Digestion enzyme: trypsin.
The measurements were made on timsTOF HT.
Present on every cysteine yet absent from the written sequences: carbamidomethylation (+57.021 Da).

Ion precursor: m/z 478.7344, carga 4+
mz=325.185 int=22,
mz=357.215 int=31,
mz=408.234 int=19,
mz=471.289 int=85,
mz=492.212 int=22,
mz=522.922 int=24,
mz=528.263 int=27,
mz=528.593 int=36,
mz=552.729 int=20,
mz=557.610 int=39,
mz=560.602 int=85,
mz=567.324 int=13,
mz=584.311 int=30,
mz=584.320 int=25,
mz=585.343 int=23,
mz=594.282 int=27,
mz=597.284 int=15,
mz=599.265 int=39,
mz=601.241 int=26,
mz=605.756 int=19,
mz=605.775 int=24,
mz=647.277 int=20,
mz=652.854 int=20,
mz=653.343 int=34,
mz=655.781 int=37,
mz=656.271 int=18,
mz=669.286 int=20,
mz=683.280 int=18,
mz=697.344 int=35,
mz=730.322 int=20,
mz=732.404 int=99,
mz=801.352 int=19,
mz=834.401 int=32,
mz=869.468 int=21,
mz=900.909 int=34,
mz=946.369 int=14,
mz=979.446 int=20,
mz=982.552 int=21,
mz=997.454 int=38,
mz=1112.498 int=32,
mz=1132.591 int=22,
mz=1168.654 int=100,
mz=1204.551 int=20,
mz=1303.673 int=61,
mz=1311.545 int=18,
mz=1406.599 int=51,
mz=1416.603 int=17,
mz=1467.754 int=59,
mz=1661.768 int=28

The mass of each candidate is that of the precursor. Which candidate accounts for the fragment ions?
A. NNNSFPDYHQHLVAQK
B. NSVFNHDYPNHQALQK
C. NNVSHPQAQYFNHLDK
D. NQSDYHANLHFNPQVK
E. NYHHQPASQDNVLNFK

D

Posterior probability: 0.99
Peak identities: y_6 at 732.404; y_4 at 471.289; y_12 at 1467.754; b_11-NH3++ at 655.781; y_13+++ isotope at 528.593; y_3-NH3 at 357.215; y_13+++ at 528.263; y_10++ at 584.320; y_5 at 585.343; y_7 at 869.468; y_8 at 982.552; y_11++ at 652.854